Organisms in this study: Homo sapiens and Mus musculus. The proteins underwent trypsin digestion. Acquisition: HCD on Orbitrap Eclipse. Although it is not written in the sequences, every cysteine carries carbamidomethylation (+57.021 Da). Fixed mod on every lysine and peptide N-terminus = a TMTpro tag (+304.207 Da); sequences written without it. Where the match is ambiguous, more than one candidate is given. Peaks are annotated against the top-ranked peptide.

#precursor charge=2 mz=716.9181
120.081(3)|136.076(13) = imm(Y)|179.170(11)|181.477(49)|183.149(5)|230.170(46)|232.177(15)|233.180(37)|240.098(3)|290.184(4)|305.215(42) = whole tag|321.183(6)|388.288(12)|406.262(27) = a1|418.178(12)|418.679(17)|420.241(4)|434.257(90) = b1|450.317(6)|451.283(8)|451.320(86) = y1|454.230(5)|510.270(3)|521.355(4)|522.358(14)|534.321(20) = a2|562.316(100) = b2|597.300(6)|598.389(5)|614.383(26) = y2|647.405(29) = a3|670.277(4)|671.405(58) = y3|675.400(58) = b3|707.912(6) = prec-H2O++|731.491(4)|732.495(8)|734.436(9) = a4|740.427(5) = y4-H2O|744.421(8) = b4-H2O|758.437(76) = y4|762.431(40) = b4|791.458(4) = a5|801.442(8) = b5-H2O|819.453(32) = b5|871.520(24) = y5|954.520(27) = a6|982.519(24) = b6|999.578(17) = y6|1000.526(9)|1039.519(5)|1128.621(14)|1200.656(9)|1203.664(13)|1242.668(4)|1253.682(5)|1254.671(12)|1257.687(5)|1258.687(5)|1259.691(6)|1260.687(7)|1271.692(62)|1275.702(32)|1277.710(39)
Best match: EQLSGYK
Assignment confidence: 99%
Modifications: only the fixed ones
Explained intensity: 62%
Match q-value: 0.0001
Measured neutral mass: 1431.822 Da
Residues whose order the peaks leave open: none